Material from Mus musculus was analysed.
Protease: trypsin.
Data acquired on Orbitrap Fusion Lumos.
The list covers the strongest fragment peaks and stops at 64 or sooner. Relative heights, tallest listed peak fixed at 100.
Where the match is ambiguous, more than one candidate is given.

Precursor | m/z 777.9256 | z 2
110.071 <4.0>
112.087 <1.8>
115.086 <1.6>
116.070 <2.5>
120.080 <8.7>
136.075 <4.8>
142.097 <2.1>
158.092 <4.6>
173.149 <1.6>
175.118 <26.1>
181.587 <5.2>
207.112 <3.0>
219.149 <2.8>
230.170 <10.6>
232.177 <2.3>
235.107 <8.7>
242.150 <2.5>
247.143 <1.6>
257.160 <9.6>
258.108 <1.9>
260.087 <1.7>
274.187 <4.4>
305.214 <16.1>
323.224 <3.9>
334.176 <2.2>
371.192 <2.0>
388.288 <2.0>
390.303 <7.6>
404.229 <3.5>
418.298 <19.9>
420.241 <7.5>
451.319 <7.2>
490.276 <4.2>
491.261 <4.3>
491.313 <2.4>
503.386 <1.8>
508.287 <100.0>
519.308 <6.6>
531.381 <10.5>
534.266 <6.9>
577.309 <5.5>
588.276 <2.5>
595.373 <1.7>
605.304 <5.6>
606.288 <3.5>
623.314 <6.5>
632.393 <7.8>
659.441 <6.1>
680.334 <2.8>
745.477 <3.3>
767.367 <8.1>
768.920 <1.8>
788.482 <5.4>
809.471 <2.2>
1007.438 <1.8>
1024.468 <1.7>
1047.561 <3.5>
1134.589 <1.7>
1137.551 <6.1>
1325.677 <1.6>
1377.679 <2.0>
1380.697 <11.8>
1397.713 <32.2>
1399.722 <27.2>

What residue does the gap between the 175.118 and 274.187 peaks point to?
With a residue mass of 99.068, valine (V) matches the gap of 99.069.

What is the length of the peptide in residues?
Residues: 11.

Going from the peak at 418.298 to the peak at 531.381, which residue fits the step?
For a gap of 113.083, the match is leucine or isoleucine (L/I), with residue mass 113.084.

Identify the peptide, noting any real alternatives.
[TMTpro]-LLQESGN[Deamidated]SFVR (firm)

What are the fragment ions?
508.287	y4
175.118	y1
418.298	b1
305.214	tag ion
531.381	b2
257.160	y2-NH3
120.080	immonium F
235.107	int SF
767.367	y7
390.303	a1
623.314	y5
659.441	b3
1137.551	y10
605.304	y5-H2O
788.482	b4
158.092	y1-NH3
274.187	y2
491.261	y4-NH3
490.276	y4-H2O
1047.561	b7
606.288	y5-NH3
404.229	y3-NH3
207.112	int SF-CO
219.149	int FV-CO
680.334	y6
242.150	int LQ
334.176	int SFV
371.192	int LQE
258.108	int QE
503.386	a2
112.087	immonium R-NH3
768.920	precursor-H2O++
1007.438	y9-NH3
1024.468	y9
1134.589	b8
260.087	int SGN[Deamidated]
247.143	int FV